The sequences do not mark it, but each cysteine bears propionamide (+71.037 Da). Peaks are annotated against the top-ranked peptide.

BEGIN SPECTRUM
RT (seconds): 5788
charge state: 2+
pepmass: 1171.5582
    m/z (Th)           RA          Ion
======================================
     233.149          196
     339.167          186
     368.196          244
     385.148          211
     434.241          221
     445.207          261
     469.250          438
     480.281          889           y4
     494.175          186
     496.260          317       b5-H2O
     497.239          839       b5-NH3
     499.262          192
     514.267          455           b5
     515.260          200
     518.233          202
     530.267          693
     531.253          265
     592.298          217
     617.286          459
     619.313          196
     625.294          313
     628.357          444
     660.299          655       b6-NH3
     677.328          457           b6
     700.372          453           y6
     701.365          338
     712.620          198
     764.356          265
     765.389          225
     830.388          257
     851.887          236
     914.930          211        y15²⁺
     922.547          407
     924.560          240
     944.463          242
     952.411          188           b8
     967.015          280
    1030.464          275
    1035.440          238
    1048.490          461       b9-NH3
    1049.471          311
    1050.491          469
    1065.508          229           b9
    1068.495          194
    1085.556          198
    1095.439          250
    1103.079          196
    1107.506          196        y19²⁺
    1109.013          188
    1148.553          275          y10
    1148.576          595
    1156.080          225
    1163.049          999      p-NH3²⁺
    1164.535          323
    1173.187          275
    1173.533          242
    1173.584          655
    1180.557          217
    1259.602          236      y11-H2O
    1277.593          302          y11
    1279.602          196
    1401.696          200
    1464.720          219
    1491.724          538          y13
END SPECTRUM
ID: QSANLYCTLEVDSFGYFVSK (confidence 0.90)
Elemental formula: C106H156N24O34S; Calculated mass: 2341.0936 Da; Share of listed intensity explained: 37%; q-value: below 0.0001; Protein match: Active breakpoint cluster region-related protein (ABR, Q12979); Residues: 518-537

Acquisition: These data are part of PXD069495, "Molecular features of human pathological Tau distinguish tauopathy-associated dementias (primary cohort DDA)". The sample analysed here came from Homo sapiens. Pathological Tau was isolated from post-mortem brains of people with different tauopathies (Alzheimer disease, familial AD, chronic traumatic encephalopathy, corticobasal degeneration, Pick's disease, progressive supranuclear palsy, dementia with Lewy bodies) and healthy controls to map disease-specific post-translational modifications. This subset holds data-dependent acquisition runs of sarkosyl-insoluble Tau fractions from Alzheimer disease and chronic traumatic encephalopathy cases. Conditions of this sample: material: cerebral cortex; clinical group: Alzheimer disease; extract: sarkosyl-insoluble fraction. The enzyme used for digestion was trypsin. The experiment used timsTOF Pro as its mass spectrometer.